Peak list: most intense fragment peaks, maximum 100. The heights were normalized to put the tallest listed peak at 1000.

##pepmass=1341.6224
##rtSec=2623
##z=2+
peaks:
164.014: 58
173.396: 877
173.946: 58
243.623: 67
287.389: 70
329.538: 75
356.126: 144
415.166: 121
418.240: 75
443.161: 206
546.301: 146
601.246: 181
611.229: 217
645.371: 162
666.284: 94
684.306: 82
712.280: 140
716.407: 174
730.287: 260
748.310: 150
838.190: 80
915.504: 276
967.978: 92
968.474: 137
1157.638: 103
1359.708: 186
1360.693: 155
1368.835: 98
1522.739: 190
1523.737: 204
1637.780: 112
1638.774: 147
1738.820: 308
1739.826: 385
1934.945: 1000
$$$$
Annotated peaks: 356.126 b3-H2O, 418.240 y4, 443.161 b4-H2O, 546.301 y5, 645.371 y6, 716.407 y7, 730.287 b6-H2O, 748.310 b6, 915.504 y9, 967.978 y18^2+, 968.474 y18^2+ 13C, 1157.638 y11, 1359.708 y13, 1522.739 y14, 1523.737 y14 13C, 1637.780 y15, 1638.774 y15 13C, 1738.820 y16, 1739.826 y16 13C, 1934.945 y18
Proposed peptides:
1) EPM(+15.99)SWTPVTDYSDEIAQAVQTAAR 90%
Modified residues: oxidation on M3; Molecular formula: C115H176N30O42S; Theoretical neutral mass: 2681.2279 Da; Mass error: +0.9 ppm; Backbone bonds with an ion: 11 of 23; Precursor neutral mass: 2681.230 Da; Order not fixed by the main ion series: E1-T6, P7-V8, S12-D13, E14-I15, A16-Q17, T21-R24

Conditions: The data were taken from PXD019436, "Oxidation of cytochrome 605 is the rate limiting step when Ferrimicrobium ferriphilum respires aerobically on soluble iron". Sample origin: Ferrimicrobium acidiphilum DSM 19497. Sample details: run type: fraction series; strain: DSM 19497; material: cells; fraction: basic reverse phase fraction 11. Digested with trypsin. Measured on Orbitrap Fusion (HCD).